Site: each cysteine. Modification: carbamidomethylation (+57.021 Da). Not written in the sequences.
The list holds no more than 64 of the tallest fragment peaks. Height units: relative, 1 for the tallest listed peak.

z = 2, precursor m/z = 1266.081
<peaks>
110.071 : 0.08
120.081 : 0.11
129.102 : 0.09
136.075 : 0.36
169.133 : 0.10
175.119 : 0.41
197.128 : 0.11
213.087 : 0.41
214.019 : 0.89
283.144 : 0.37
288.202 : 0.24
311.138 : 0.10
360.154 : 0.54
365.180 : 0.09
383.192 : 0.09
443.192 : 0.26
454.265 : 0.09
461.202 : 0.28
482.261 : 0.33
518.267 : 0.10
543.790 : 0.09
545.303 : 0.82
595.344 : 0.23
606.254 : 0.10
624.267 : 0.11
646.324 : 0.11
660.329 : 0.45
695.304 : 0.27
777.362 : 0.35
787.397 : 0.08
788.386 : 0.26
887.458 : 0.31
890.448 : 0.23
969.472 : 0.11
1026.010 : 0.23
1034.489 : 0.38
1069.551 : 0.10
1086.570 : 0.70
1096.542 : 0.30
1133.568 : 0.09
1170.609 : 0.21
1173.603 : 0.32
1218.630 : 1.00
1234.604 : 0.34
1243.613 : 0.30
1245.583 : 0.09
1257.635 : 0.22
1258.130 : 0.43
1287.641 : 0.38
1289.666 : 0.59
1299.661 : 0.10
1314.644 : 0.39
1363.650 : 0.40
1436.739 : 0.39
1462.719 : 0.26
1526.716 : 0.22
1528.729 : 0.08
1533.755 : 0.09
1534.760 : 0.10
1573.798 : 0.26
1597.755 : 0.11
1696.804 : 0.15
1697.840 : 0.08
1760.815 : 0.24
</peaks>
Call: YFPDFTYAYETVM[Oxidation]VQN[Deamidated]GAELR - 98%
Modified residues: oxidation on M13 and deamidation on N16
Calculated monoisotopic mass: 2530.1362 Da
Share of listed intensity explained: 42%
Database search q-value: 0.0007
Ions assigned:
y1	175.119
y2	288.202
y5	545.303
y6	660.329
y7	788.386
y8	887.458
y9	1034.489
y10	1133.568
y11	1234.604
y12	1363.650
y13	1526.716
y14	1597.755
y15	1760.815
b2	311.138
y11-CH4SO	1170.609
y13-CH4SO	1462.719
y14-CH4SO	1533.755
y15-CH4SO	1696.804
a2	283.144
internal FPD	360.154
internal PDFT	461.202
internal PDFTY	624.267
internal PDFTYA	695.304
imm F	120.081
imm Y	136.075
y14-CH4SO isotope	1534.760

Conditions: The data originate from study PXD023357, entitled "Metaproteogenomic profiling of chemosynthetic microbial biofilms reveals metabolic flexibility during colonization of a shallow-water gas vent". Conditions of this sample: organism: microbial mat metagenome (Epsilon- and Gammaproteobacteria); material: filamentous microbial biofilm; setting: shallow-water marine gas vent, about 3 m depth; extract: total protein, Laemmli buffer and urea, in-gel trypsin digest; method: label-free nanoLC-MS/MS, C18, Q Exactive HF, data-dependent acquisition. Proteins were subjected to digestion with trypsin.